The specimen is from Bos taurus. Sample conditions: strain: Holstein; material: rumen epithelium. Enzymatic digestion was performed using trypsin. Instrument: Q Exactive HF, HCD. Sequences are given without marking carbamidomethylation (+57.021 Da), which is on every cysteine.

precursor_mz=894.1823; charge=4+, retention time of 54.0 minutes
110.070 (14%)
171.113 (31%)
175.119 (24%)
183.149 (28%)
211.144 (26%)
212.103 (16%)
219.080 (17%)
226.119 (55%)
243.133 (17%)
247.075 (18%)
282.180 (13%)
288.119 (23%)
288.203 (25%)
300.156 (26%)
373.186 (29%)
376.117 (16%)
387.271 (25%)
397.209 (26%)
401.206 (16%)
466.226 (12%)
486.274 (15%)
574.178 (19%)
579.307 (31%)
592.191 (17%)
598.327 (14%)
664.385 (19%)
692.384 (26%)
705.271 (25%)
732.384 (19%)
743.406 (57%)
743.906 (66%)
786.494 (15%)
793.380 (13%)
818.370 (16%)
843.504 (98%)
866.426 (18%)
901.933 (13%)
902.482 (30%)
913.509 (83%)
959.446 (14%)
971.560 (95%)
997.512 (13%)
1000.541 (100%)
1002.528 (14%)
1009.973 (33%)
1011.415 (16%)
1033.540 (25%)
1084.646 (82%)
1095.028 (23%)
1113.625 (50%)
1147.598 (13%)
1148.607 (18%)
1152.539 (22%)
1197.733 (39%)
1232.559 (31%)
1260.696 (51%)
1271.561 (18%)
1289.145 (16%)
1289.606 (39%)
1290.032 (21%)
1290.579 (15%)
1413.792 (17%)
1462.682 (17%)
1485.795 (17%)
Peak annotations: 110.070 imm H; 171.113 b2; 300.156 b3; 401.206 b4; 732.384 y7; 866.426 y15++; 901.933 y16++; 902.482 y9; 959.446 y17++; 997.512 b10; 1009.973 y18++; 1033.540 y10; 1095.028 y20++; 1152.539 y21++; 1232.559 y22++
Shortlist:
#1 IGETPLADSILCDGLTDAFHNYHMGITAENVAK [high, 90%]
PTMs: only the fixed ones
Elemental formula: C155H241N41O52S2
Calculated mass: 3572.6916 Da
Bond coverage: 14 of 32
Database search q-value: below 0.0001
Taxon: Bos taurus